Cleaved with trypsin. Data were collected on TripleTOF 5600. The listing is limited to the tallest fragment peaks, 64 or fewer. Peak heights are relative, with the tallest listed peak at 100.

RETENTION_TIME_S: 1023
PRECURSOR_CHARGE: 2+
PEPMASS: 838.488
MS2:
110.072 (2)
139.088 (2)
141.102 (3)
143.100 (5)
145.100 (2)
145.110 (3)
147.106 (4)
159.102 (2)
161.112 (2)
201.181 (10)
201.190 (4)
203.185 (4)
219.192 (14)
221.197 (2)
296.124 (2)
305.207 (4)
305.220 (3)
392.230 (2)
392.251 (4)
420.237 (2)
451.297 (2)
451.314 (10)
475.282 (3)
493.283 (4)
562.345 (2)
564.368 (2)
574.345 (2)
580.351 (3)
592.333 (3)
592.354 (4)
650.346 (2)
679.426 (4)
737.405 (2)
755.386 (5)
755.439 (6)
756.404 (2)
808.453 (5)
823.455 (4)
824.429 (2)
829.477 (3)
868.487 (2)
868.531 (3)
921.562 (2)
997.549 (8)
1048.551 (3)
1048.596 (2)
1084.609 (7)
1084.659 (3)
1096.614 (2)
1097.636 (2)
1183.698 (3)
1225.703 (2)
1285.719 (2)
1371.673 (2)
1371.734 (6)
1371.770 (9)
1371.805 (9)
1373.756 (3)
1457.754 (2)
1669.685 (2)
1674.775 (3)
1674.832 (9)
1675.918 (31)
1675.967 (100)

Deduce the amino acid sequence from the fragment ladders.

Charge 2+ and m/z 838.488 put the neutral mass of the precursor at 1674.961 Da.

y ions in order from the C-terminus, measured from water plus a proton (19.018):
y1 451.314: +432.296 = K(+304.21)
y2 580.351: +129.037 = E
y3 679.426: +99.075 = V
y5 921.562: +242.136 = perhaps E + L/I (order unknown)
y6 1084.609: +163.047 = Y
Interval from the last y ion to the full peptide (MH+): 591.36 = perhaps M + R, after taking off the terminal +304.21 (order unknown)

b ladder, starting at 1.007 for a proton, read from the N-terminus:
b1 392.251: +391.244 = S with the terminal +304.21
b2 493.283: +101.032 = T
b3 592.354: +99.071 = V
b(n) 997.549: +405.195 = residues not identified by this step
b(n) 1096.614: +99.065 = V
Remainder from the last b ion to MH+ minus water: 561.34 = perhaps E + K(+304.21) (order unknown)

So far the sequence reads (itraq8)-STVY{242.136}VEK(itraq8), with masses in place of the unread parts.

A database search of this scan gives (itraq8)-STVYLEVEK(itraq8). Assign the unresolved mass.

242.136 Da is LE, whose residues add up to 242.127.
Its calculated mass is 1674.965 Da, and the precursor gives 1674.961.

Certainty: 0.99
Identified fragments: {"prec": 1675.97, "y1": 451.31, "b6": 997.55, "y6": 1084.61, "b3": 592.35, "y3": 679.43, "b1": 392.25, "b2": 493.28, "y7": 1183.70, "y2": 580.35, "prec-H2O²⁺": 829.48, "b2-H2O": 475.28, "b3-H2O": 574.35, "y2-H2O": 562.35, "a3": 564.37, "y5": 921.56, "b7": 1096.61, "b4-H2O": 737.41}